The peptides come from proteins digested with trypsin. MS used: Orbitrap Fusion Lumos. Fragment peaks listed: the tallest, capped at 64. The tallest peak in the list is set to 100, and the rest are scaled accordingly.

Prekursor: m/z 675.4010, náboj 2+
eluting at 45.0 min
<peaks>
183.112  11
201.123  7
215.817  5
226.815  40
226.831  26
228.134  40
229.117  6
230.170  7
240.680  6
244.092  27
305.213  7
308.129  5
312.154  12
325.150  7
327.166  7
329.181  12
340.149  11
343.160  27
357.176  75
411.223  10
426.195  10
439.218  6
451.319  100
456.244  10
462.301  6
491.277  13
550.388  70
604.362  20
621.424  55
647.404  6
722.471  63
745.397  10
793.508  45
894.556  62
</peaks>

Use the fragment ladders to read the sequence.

The precursor at m/z 675.4010 with charge 2+ has a neutral mass of 1348.787 Da.

Stepping through the y ions from the C-terminus, beginning from water plus a proton (19.018):
y1 451.319: +432.301 = K(+304.21)
y2 550.388: +99.069 = V
y3 621.424: +71.036 = A
y4 722.471: +101.047 = T
y5 793.508: +71.037 = A
y6 894.556: +101.048 = T
Gap from the last y ion to MH+: 455.24 = a gap, left open

b-ion ladder, read starting at the N-terminus, from a single proton (1.007):
b2 228.134: +227.127 = possibly A + R, or L/I + N, or Q + V (order not shown)
b3 357.176: +129.042 = E
b4 456.244: +99.068 = V

These singly charged ions give only part of the sequence: (227.127 Da)EVTATAVK(tmtpro).

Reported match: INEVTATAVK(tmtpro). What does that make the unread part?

- IN: calculated 227.127, observed 227.127
Whole peptide: calculated 1348.789 Da, measured 1348.787.

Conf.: firm
Peak identities: 183.112 internal VT-H2O, 201.123 internal VT, 228.134 b2, 229.117 internal EV, 244.092 internal NE, 305.213 intact tag, 325.150 internal NEV-H2O, 329.181 a3, 340.149 b3-NH3, 343.160 internal NEV, 357.176 b3, 439.218 b4-NH3, 451.319 y1, 456.244 b4, 550.388 y2, 621.424 y3, 722.471 y4, 793.508 y5, 894.556 y6